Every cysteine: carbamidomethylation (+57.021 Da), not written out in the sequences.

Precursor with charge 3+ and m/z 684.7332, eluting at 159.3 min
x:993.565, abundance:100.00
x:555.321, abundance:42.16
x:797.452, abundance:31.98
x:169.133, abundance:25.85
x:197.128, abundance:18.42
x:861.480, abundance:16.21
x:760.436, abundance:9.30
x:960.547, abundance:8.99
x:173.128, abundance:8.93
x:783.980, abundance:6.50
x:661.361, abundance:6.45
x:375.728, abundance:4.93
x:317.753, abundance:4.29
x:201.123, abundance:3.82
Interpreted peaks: y9 = 993.565; y5 = 555.321; y7 = 797.452; internal-VP-CO = 169.133; internal-VP = 197.128; b8 = 861.480; b9 = 960.547; a2 = 173.128; b2 = 201.123
Leading candidate: TVKLFSGQVVPVIEPVSPR
Estimated probability: 90%
Lower-ranked matches: none
Modified residues: none; Molecular formula: C95H158N24O26; Calculated mass: 2051.1779 Da; Mass error: -0.1 ppm; Explained intensity: 89%

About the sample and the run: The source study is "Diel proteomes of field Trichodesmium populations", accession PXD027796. Experimental condition: organism: Trichodesmium; material: colonies of mixed morphology; setting: open ocean surface, subtropical Atlantic; extract: SDS protein extract, tryptic digest. Proteolysis was carried out with trypsin. Instrument used: Q Exactive HF.